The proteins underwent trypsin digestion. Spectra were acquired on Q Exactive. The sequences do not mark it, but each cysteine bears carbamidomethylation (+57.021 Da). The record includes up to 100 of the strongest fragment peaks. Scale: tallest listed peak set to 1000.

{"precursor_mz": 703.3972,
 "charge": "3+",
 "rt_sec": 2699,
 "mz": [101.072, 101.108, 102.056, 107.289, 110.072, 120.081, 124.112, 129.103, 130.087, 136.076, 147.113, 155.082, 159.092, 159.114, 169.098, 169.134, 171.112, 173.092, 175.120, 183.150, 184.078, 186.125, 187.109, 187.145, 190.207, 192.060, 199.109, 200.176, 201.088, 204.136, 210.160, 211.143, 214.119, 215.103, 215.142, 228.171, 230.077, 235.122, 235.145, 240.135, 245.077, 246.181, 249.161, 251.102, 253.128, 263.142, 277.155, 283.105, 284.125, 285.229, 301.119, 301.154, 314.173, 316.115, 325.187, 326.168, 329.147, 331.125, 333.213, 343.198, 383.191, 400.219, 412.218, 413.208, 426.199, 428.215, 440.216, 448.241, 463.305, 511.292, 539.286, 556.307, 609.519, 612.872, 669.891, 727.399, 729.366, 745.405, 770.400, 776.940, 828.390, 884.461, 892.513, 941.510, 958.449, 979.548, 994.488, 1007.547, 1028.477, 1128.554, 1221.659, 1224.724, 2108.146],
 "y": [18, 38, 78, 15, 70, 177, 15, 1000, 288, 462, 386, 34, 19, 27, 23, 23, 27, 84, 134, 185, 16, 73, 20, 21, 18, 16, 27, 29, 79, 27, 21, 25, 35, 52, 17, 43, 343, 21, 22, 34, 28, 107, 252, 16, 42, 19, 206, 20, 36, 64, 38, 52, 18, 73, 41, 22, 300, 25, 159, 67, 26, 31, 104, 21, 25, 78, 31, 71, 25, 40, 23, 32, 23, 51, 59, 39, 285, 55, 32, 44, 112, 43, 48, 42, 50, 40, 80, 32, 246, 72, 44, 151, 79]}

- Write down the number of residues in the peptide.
  Residues: 19.

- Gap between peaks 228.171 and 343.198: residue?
  Gap of 115.027 observed, consistent with residue mass 115.027 for aspartate (D).

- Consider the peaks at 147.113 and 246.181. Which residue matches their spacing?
  Delta = 99.068; match: valine (V) (residue mass 99.068).

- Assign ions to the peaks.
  {"147.113": "y1", "246.181": "y2", "333.213": "y3", "448.241": "y4", "745.405": "y7", "1224.724": "y11", "612.872": "y11^2", "669.891": "y12^2", "727.399": "y13^2", "776.940": "y14^2", "228.171": "b2", "343.198": "b3", "556.307": "b5", "770.400": "b7", "129.103": "y1-18", "130.087": "y1-17", "210.160": "b2-18", "211.143": "b2-17", "325.187": "b3-18", "326.168": "b3-17", "440.216": "b4-17", "539.286": "b5-17", "101.108": "a1", "200.176": "a2", "314.173": "int VVD", "329.147": "int VDN", "426.199": "int VDNP", "428.215": "int VDNV"}

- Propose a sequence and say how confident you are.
  KVDNVVDNPILRPSLN(deam)SVK
Posterior probability: 99%

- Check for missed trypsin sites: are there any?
  The peptide has 1, after K1.

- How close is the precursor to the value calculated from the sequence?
  Taking 703.3952 as the calculated m/z, the error equals +2.9 ppm.

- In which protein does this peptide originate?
  4-hydroxybutyryl-CoA dehydratase/vinylacetyl-CoA-Delta-isomerase (HMPREF9195_01869, A0AA87NQI7, Treponema medium), residues 26 to 44.

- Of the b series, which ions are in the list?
  b2, b3, b5 and b7.